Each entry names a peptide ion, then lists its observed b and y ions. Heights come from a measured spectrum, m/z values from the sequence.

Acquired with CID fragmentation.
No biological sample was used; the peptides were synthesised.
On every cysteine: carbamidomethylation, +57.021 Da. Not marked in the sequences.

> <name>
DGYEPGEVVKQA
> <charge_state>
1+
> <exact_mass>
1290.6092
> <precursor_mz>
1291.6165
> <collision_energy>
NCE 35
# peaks
827.462: 100 = y8
1176.589: 99 = y11
1202.569: 65 = b11
946.415: 42 = b9
847.347: 33 = b8
748.278: 10 = b7
956.505: 7 = y9
1074.510: 7 = b10
730.409: 6 = y7
544.345: 5 = y5
1119.568: 5 = y10
445.277: 4 = y4
673.388: 2 = y6
465.162: 1 = b4

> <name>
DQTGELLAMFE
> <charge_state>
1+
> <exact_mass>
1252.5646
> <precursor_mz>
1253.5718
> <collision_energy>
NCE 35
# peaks
1106.519: 100 = b10
959.450: 62 = b9
828.410: 26 = b8
1138.545: 14 = y10
757.373: 10 = b7
1010.486: 4 = y9
723.375: 3 = y6
610.291: 2 = y5
644.289: 2 = b6
909.439: 1 = y8

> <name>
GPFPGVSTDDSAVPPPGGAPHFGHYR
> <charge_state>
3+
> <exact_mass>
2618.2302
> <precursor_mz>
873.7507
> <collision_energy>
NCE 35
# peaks
695.344: 100 = y13 2+
1159.551: 25 = y23 2+
1230.564: 19 = b13
646.818: 9 = y12 2+
1032.980: 9 = y20 2+
598.291: 5 = y11 2+
1195.576: 4 = y11
1389.681: 4 = y13
1111.025: 3 = y22 2+
1233.085: 3 = y24 2+
1292.628: 3 = y12
555.293: 2 = b6
823.913: 2 = y16 2+
913.443: 2 = y7
989.464: 2 = y19 2+
1131.495: 2 = b12
457.225: 1 = y7 2+
744.878: 1 = y14 2+
938.940: 1 = y18 2+
973.426: 1 = b10
1082.514: 1 = y21 2+

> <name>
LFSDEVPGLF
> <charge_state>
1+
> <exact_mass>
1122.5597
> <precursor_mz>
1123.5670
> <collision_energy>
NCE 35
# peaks
958.488: 100 = b9
433.245: 58 = y4
691.330: 49 = b6
532.313: 5 = y5
845.404: 4 = b8
463.219: 3 = b4
592.261: 2 = b5
788.383: 2 = b7
863.415: 1 = y8

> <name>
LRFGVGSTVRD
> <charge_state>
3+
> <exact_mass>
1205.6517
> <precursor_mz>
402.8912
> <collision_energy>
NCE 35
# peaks
573.351: 100 = b5
490.262: 55 = y4
389.214: 53 = y3
287.179: 52 = b5 2+
359.206: 45 = b7 2+
634.315: 24 = y6
315.690: 23 = b6 2+
537.314: 23 = b10 2+
630.372: 23 = b6
289.151: 21 = y5 2+
317.661: 18 = y6 2+
474.282: 18 = b4
245.635: 17 = y4 2+
577.294: 17 = y5
290.146: 16 = y2
409.730: 16 = b8 2+
270.192: 13 = b2
469.241: 10 = y9 2+
459.264: 9 = b9 2+
717.404: 8 = b7
134.045: 2 = y1
237.645: 2 = b4 2+
395.706: 2 = y8 2+
547.291: 2 = y10 2+
367.196: 1 = y7 2+
818.452: 1 = b8

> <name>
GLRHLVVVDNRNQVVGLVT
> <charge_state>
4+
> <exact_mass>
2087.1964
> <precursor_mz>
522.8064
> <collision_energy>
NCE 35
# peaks
657.362: 100 = y12 2+
624.031: 51 = b17 3+
493.293: 29 = y9 2+
586.336: 18 = b16 3+
879.000: 16 = b16 2+
935.542: 15 = b17 2+
338.716: 6 = b6 2+
495.298: 6 = b9 2+
567.329: 6 = b15 3+
534.306: 3 = b14 3+
219.134: 2 = y2
388.250: 2 = b7 2+
501.283: 2 = b13 3+
800.955: 2 = b14 2+
850.489: 2 = b15 2+
751.421: 1 = b13 2+

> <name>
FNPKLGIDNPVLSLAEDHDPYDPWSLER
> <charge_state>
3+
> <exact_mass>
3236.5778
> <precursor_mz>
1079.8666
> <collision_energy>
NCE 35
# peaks
787.410: 100 = y6
1226.095: 77 = b22 2+
1319.625: 71 = y23 2+
1038.523: 44 = b19 2+
1376.167: 44 = y24 2+
1162.553: 42 = y9
1177.058: 28 = y20 2+
1096.579: 26 = b10
1234.572: 26 = y21 2+
1291.114: 13 = y22 2+
600.350: 12 = b5
981.010: 12 = b18 2+
1488.740: 12 = y26 2+
885.483: 9 = b8
1277.580: 9 = y10
1168.582: 8 = b21 2+
707.823: 6 = y11 2+
770.456: 6 = b7
902.437: 6 = y7
965.434: 6 = y16 2+
1367.661: 6 = b24 2+
581.780: 5 = y9 2+
1021.976: 5 = y17 2+
1532.240: 5 = b27 2+
657.372: 4 = b6
790.446: 4 = b15 2+
865.376: 4 = y14 2+
999.526: 4 = b9
1065.500: 4 = y8
1308.731: 4 = b12
1414.639: 4 = y11
1529.666: 4 = y12
487.266: 3 = b4
504.278: 3 = y4
912.481: 3 = b17 2+
921.918: 3 = y15 2+
1120.037: 3 = y19 2+
1195.647: 3 = b11
1274.621: 3 = b23 2+
1395.763: 3 = b13
1508.847: 3 = b14
1658.708: 3 = y13
1823.954: 3 = b17
639.293: 1 = y10 2+
690.357: 1 = y5
765.336: 1 = y12 2+
1071.510: 1 = y18 2+
1729.745: 1 = y14
1929.861: 1 = y16

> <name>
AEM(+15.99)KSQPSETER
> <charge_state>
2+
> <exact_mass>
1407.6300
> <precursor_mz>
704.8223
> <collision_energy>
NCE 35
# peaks
718.337: 100 = y6
933.427: 80 = y8
604.782: 77 = y10 2+
691.308: 25 = b6
846.395: 22 = y7
348.122: 12 = b3
1061.522: 12 = y9
405.209: 10 = y3
476.217: 10 = b4
563.249: 10 = b5
531.265: 5 = y9 2+
621.284: 5 = y5
669.304: 5 = y11 2+
1004.435: 5 = b9
1234.526: 5 = b11

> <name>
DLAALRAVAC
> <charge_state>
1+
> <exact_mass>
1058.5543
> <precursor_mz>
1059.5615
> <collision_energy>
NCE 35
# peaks
944.535: 100 = y9
881.520: 22 = b9
640.378: 7 = b6
810.483: 5 = b8
831.451: 3 = y8
371.193: 2 = b4
484.277: 2 = b5
689.376: 2 = y6
711.415: 2 = b7
760.413: 2 = y7

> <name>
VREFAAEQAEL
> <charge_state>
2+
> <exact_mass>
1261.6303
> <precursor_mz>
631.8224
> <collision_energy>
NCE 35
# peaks
566.275: 100 = b10 2+
1002.500: 30 = b9
501.754: 25 = b9 2+
803.405: 21 = b7
674.362: 19 = b6
931.463: 18 = b8
603.325: 11 = b5
460.240: 9 = y4
589.283: 8 = y5
466.235: 6 = b8 2+
532.288: 6 = b4
660.320: 4 = y6
1131.543: 4 = b10
261.145: 3 = y2
332.182: 3 = y3
731.357: 3 = y7
256.177: 2 = b2
385.219: 2 = b3
878.425: 2 = y8
1007.468: 2 = y9
402.206: 1 = b7 2+

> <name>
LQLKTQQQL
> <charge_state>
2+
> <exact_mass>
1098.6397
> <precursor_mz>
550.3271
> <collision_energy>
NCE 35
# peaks
858.504: 100 = y7
242.150: 73 = b2
484.780: 73 = b8 2+
745.420: 40 = y6
840.494: 38 = b7
493.785: 27 = y8 2+
355.234: 25 = b3
712.435: 17 = b6
429.756: 15 = y7 2+
617.325: 15 = y5
483.329: 12 = b4
260.160: 10 = y2
388.219: 8 = y3
420.751: 8 = b7 2+
584.377: 6 = b5
356.721: 4 = b6 2+
516.278: 4 = y4
968.552: 2 = b8

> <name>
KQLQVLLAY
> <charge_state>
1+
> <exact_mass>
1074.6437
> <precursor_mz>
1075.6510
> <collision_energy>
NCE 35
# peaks
894.577: 100 = b8
823.540: 58 = b7
710.456: 21 = b6
597.372: 10 = b5
370.245: 3 = b3
498.303: 2 = b4

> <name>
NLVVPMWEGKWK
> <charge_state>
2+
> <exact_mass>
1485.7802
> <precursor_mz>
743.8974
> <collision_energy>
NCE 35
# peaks
1061.524: 100 = y8
327.203: 37 = b3
1160.592: 33 = y9
630.334: 21 = y10 2+
531.266: 11 = y8 2+
1259.661: 11 = y10
426.271: 9 = b4
580.800: 9 = y9 2+
228.134: 5 = b2
518.309: 3 = y4
686.876: 3 = y11 2+
1154.603: 3 = b10
647.351: 2 = y5
833.430: 2 = y6
964.471: 2 = y7
1340.682: 2 = b11
333.192: 1 = y2
969.486: 1 = b8